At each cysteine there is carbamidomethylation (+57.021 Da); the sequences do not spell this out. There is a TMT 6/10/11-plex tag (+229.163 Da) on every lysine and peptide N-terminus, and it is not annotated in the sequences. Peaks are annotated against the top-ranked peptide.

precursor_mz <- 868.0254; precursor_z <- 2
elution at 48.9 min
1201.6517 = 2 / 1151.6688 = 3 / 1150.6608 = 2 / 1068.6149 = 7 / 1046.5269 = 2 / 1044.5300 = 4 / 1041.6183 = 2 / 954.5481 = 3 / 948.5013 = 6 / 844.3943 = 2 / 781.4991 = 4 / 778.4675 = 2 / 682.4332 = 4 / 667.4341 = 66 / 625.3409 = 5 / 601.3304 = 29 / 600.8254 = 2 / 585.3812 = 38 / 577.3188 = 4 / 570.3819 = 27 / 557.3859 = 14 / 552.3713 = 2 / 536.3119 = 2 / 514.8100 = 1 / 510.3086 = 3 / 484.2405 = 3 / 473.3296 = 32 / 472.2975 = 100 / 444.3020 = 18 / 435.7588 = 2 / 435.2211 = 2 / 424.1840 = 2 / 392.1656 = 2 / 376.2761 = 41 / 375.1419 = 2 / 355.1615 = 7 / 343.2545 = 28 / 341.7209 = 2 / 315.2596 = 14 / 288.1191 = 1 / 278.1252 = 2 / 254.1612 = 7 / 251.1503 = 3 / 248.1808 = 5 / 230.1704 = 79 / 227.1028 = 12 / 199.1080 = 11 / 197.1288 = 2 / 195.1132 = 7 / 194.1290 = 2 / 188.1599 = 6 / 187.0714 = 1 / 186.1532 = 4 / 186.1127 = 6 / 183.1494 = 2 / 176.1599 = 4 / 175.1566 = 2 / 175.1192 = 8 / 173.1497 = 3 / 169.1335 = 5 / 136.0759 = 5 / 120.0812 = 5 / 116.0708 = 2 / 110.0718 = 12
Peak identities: 376.2761 -> y1 +K, 473.3296 -> y2 +P, 570.3819 -> y3 +P, 667.4341 -> y4 +P, 954.5481 -> y7 +TGE, 1150.6608 -> y9 +PV, 343.2545 -> b1 +L, 472.2975 -> b2 +E, 585.3812 -> b3 +I, 682.4332 -> b4 +P, 781.4991 -> b5 +V, 1068.6149 -> b8 +TGE, 552.3713 -> y3-H2O, 778.4675 -> y5-H2O, 315.2596 -> a1, 444.3020 -> a2, 557.3859 -> a3, 169.1335 -> internal PV-CO, 187.0714 -> internal GE, 195.1132 -> internal PP, 197.1288 -> internal PV, 199.1080 -> internal EP-CO, 227.1028 -> internal EP, 288.1191 -> internal TGE, 484.2405 -> internal PVTGE, 230.1704 -> whole tag
Candidate peptides:
#1 LEIPVTGEPPPK (confidence 0.99)
Chemical formula: C75[13C]8H137N15[15N]2O22
Calculated monoisotopic mass: 1734.0333 Da
Mass error: +1.7 ppm
Bond coverage: 9 of 11
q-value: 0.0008
Source protein: Myosin-binding protein C, slow-type (Mybpc1, A0A571BEN1)
Taxon: Mus musculus
Measured neutral mass: 1734.036 Da
Residues the ladder does not order: T6-E8

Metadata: Species: Mus musculus. Conditions of this sample: strain: C57BL/6 background; material: tibialis anterior muscle; health: mixed: healthy and Duchenne muscular dystrophy models; time: 16 weeks of age; multiplexed genotypes: wild type, mdx, mdx52 (3 mice each); fraction: IEF fraction 70. The peptides come from proteins digested with trypsin. MS2 spectra: HCD, acquired on Q Exactive.